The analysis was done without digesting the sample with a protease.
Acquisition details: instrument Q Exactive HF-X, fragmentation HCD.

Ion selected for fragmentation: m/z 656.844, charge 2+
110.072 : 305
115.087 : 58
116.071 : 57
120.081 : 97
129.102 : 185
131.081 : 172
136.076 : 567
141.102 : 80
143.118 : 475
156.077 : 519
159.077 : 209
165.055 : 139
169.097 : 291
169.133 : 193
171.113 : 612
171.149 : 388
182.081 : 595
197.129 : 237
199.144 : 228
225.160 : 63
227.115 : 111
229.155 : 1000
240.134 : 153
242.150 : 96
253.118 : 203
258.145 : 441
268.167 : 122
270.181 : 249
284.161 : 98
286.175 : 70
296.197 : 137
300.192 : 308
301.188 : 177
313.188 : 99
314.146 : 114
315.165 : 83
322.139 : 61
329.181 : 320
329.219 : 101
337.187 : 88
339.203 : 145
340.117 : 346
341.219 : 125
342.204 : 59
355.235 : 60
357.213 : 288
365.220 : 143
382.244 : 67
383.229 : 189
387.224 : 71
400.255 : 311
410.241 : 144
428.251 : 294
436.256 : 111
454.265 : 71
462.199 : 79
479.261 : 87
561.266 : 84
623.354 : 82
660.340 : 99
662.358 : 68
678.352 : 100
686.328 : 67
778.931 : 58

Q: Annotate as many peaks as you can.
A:
182.081	y1 +Y
253.118	y2 +A
199.144	b2 +VV
286.175	b3 +S
357.213	b4 +A
678.352	b7 +YSA
322.139	y3-H2O
268.167	b3-H2O
339.203	b4-H2O
660.340	b7-H2O
171.149	a2
329.219	a4
240.134	internal VSA-H2O
258.145	internal VSA
296.197	internal PVV
383.229	internal PVVS
454.265	internal PVVSA
136.076	imm Y

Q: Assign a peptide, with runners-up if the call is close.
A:
1. VVSAYSAPVVSAY, probability 99%

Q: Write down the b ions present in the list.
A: b2, b3, b4 and b7.

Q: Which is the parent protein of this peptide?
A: Uncharacterized protein (HERILL_LOCUS4036, A0A7R8UHC3), residues 35 to 47.